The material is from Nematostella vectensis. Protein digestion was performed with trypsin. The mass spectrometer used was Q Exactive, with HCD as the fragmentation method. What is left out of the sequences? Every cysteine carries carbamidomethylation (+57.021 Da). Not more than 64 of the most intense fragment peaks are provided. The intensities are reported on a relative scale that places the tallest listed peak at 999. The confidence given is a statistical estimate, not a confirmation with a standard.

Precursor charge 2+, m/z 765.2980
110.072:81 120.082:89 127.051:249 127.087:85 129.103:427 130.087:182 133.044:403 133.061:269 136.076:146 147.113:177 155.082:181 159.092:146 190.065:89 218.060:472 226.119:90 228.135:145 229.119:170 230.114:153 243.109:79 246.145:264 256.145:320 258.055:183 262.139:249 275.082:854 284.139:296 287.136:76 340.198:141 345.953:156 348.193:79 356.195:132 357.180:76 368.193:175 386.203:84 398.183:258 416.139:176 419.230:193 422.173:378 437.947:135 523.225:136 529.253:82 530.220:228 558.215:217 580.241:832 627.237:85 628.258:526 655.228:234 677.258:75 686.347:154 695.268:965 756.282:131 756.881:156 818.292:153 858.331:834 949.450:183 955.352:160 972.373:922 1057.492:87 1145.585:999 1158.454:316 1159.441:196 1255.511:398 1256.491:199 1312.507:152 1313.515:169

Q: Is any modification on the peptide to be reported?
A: No, there is none to report.

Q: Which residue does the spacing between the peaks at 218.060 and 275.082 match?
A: gap=57.022; residue=glycine (G); residue mass=57.021

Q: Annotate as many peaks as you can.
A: 147.113 y1; 262.139 y2; 422.173 y3; 523.225 y4; 580.241 y5; 695.268 y6; 858.331 y7; 972.373 y8; 1158.454 y9; 1255.511 y10; 628.258 y10(2+); 218.060 b2; 275.082 b3; 558.215 b5; 129.103 y1-H2O; 130.087 y1-NH3; 677.258 y6-H2O; 955.352 y8-NH3; 655.228 b6-NH3; 818.292 b7-NH3; 133.044 a1; 190.065 a2; 530.220 a5; 756.282 p-H2O(2+); 127.087 internal GP-CO; 155.082 internal GP; 256.145 internal PW-CO; 284.139 internal PW; 398.183 internal PWN; 136.076 Y immonium; 159.092 W immonium

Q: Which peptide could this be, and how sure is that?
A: CGGPWNYDGTCDK - high, 99%

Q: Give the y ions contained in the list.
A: y1, y2, y3, y4, y5, y6, y7, y8, y9 and y10.

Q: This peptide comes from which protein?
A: IGFBP N-terminal domain-containing protein (NEMVEDRAFT_v1g203955, A7RYC6), residues 209 to 221.

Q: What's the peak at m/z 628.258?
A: That's y10(2+) at m/z 628.258, in other words the last 10 residues (PWNYDGTCDK), charge 2+.